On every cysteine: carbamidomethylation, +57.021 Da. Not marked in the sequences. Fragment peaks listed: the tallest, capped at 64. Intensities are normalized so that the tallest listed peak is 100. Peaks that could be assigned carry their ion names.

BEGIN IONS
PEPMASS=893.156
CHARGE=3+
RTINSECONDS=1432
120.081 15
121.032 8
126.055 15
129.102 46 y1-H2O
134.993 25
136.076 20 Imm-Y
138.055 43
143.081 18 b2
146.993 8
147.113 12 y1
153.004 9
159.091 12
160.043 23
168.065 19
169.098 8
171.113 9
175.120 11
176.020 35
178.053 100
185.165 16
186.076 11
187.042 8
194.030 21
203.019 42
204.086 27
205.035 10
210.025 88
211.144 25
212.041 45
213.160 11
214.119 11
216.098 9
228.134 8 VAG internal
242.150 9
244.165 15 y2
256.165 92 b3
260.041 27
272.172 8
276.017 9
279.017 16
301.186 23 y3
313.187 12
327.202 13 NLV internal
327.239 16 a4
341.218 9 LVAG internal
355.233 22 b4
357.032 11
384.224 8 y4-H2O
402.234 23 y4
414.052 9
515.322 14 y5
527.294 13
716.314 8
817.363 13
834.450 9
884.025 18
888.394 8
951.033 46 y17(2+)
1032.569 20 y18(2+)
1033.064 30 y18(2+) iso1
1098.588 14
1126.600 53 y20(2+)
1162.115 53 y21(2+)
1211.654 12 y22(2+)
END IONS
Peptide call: AALVAGMYPNLVHVDRENVILTGPK (probable)
Modifications: none | Formula: C120H197N33O34S | Monoisotopic mass: 2676.4421 Da | Intensity explained: 40% | Backbone bonds with an ion: 11 of 24 | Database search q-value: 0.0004 | Source protein: 3'-5' RNA helicase YTHDC2 (Ythdc2, B2RR83) | Location: 988-1012 | Observed mass: 2676.446 Da | Residues whose order the peaks leave open: G6-M7, P9-I20

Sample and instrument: The origin of the sample is Mus musculus. Adult mouse testis lysate in nondenaturing buffer; IP with anti-SMG6, anti-SMG7 or rabbit IgG on Dynabeads Protein G; washed; nanoLC (C18, 30 min gradient) Orbitrap MS with HCD data-dependent acquisition. Enzyme: trypsin. Note that the data were acquired on LTQ Orbitrap Elite with HCD fragmentation.